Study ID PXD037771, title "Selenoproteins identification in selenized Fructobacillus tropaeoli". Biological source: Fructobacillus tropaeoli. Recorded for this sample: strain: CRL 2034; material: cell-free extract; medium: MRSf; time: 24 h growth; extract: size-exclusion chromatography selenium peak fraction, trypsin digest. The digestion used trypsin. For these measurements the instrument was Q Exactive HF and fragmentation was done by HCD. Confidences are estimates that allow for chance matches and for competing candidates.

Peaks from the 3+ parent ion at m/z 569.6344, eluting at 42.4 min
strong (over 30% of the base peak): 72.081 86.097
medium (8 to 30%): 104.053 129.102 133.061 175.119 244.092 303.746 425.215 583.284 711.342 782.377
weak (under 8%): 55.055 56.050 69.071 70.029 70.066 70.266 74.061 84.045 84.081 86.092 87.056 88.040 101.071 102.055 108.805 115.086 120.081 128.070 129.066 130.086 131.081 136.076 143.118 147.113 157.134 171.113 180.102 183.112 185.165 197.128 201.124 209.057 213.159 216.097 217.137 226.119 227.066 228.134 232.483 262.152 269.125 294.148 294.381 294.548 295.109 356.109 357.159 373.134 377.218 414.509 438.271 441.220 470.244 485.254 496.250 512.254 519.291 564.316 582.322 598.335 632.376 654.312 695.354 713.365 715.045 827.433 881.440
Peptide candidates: {"EVKPQMIVAGASAYSR": 0.99}
Modifications: none | Chemical formula: C74H123N21O23S | Monoisotopic mass: 1705.8821 Da | Precursor mass error: -0.5 ppm | Matched intensity: 70% | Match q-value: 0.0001 | Taxon: Fructobacillus tropaeoli | Stretches of unproven order: E1-Q5
Fragment annotation:
175.119  y1
262.152  y2
425.215  y3
496.250  y4
583.284  y5
654.312  y6
711.342  y7
782.377  y8
881.440  y9
441.220  y9(2+)
582.322  b5
713.365  b6
564.316  b5-H2O
695.354  b6-H2O
102.055  a1
201.124  a2
129.066  int(AG)
143.118  int(VA-CO)
171.113  int(VA)
185.165  int(IV-CO)
213.159  int(IV)
216.097  int(GAS)
226.119  int(PQ)
228.134  int(VAG)
357.159  int(PQM)
470.244  int(PQMI)
485.254  int(KPQM)
70.066  imm. P
72.081  imm. V
84.045  imm. E-H2O
84.081  imm. K-NH3
86.097  imm. L/I
101.071  imm. Q
104.053  imm. M
136.076  imm. Y